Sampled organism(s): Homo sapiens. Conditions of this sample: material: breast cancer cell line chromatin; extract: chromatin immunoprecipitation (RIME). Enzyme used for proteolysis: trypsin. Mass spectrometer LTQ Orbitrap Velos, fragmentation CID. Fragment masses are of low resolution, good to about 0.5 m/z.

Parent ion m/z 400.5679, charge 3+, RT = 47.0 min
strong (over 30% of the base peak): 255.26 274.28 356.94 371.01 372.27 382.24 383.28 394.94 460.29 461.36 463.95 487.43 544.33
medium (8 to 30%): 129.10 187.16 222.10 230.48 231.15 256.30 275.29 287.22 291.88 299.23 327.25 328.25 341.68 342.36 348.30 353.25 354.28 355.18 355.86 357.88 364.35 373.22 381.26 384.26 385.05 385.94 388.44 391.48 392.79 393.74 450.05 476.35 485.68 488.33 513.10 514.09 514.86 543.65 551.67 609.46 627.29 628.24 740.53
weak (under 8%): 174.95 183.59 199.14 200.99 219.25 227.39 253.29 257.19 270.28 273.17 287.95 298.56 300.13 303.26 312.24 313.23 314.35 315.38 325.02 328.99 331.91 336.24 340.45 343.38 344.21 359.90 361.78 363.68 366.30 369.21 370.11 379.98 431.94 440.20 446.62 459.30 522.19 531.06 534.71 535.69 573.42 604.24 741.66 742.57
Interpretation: LLREDLWVR (confidence 0.99)
Mods: none; Molecular formula: C55H90N16O14; Monoisotopic mass: 1198.6822 Da; Explained intensity: 33%; Bond coverage: 5 of 8; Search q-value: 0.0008; Order not fixed by the main ion series: E4-D5, V8-R9
What each peak is: y3 at 460.29, y7 2+ at 487.43, b3 at 383.28, b6 2+ at 371.01, y2 at 274.28, y3 M+1 at 461.36, b7 2+ at 463.95, precursor-H2O 3+ at 394.94, b5 at 627.29, b6 at 740.53, y4 2+ at 287.22, b3 M+1 at 384.26, b5 M+1 at 628.24, y4 at 573.42, b6 M+1 at 741.66